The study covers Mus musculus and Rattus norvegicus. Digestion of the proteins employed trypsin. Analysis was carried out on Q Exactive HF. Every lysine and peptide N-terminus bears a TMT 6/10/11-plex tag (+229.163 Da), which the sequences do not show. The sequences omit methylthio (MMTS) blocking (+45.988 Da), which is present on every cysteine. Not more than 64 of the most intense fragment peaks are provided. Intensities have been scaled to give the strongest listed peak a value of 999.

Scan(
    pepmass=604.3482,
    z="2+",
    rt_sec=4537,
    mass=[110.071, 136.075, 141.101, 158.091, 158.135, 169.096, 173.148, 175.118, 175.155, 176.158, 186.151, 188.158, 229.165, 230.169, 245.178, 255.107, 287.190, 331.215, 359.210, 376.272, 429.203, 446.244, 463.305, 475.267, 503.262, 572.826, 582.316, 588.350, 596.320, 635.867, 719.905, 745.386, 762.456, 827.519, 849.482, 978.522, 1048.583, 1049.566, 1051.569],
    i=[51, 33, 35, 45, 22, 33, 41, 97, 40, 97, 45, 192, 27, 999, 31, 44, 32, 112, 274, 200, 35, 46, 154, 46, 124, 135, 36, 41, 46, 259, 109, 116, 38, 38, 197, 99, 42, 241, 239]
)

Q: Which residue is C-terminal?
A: Lysine, K.

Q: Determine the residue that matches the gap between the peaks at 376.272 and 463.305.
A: A difference of 87.033 is observed; it matches serine (S), residue mass 87.032.

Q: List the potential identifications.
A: ESGLESK
Conf.: 0.95

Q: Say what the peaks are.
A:
| m/z | ion |
|---|---|
| 230.169 | cleaved tag |
| 331.215 | a1 |
| 359.210 | b1 |
| 376.272 | y1 |
| 446.244 | b2 |
| 463.305 | y2 |
| 475.267 | a3 |
| 503.262 | b3 |
| 745.386 | b5 |
| 762.456 | y5 |
| 849.482 | y6 |

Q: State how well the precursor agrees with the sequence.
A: The error is -3.6 ppm relative to the theoretical m/z of 604.3504.

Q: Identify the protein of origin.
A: Cyclin-dependent kinase 12 (Cdk12, Q14AX6, Mus musculus), residues 436 to 442 (not unique: other genes encoding it, 1).

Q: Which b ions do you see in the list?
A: b1, b2, b3 and b5.

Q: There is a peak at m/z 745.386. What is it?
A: Peak at m/z 745.386, assigned b5: the first 5 residues (ESGLE), charge 1+.